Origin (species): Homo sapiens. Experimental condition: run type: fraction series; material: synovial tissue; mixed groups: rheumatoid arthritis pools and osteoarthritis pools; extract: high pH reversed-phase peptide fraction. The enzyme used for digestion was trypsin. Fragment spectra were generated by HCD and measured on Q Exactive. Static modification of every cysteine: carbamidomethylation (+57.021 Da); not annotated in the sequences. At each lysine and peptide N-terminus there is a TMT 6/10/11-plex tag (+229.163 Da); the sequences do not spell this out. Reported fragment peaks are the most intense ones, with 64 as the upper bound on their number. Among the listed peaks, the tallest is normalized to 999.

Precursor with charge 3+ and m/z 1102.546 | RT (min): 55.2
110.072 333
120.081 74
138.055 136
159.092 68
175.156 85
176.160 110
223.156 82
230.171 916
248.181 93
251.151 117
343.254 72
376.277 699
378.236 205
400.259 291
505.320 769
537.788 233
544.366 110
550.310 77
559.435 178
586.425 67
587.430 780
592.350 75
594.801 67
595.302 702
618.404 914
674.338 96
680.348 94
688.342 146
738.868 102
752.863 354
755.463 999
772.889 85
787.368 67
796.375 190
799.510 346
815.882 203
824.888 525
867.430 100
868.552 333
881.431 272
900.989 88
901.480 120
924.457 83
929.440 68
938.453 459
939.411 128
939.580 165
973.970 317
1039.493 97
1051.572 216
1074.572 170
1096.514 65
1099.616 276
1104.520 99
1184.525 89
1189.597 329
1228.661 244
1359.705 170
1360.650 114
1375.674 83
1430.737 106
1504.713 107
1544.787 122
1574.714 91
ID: KPDCDDWESGLNAMECALHLEK (0.99)
Modifications: only the fixed ones
Elemental formula: C133[13C]12H228N33[15N]3O45S3
Calculated monoisotopic mass: 3304.6135 Da
Share of listed intensity explained: 85%
Backbone bonds with an ion: 19 of 21
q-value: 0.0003
Protein: Ferritin heavy chain (FTH1, P02794)
Protein's organism: Homo sapiens
Stretches of unproven order: P2-D3, C4-D5
Peak labels:
110.072 333 immonium H
120.081 74 unassigned
138.055 136 unassigned
159.092 68 immonium W
175.156 85 unassigned
176.160 110 unassigned
223.156 82 LH-CO internal
230.171 916 whole tag
248.181 93 unassigned
251.151 117 LH internal
343.254 72 unassigned
376.277 699 y1
378.236 205 y4^2
400.259 291 b3^2
505.320 769 y2
537.788 233 b5^2
544.366 110 unassigned
550.310 77 y7^2
559.435 178 a1
586.425 67 unassigned
587.430 780 b1
592.350 75 unassigned
594.801 67 unassigned
595.302 702 b6^2
618.404 914 y3
674.338 96 unassigned
680.348 94 y9^2
688.342 146 b7^2
738.868 102 unassigned
752.863 354 b8^2
755.463 999 y4
772.889 85 y11^2
787.368 67 b9-H2O^2
796.375 190 b9^2
799.510 346 b3
815.882 203 b10-H2O^2
824.888 525 b10^2
867.430 100 unassigned
868.552 333 y5
881.431 272 b11^2
900.989 88 unassigned
901.480 120 unassigned
924.457 83 unassigned
929.440 68 b12-H2O^2
938.453 459 b12^2
939.411 128 unassigned
939.580 165 y6
973.970 317 b13^2
1039.493 97 b14^2
1051.572 216 unassigned
1074.572 170 b5
1096.514 65 unassigned
1099.616 276 y7
1104.520 99 unassigned
1184.525 89 unassigned
1189.597 329 b6
1228.661 244 y8
1359.705 170 y9
1360.650 114 unassigned
1375.674 83 b7
1430.737 106 y10
1504.713 107 b8
1544.787 122 y11
1574.714 91 b9-NH3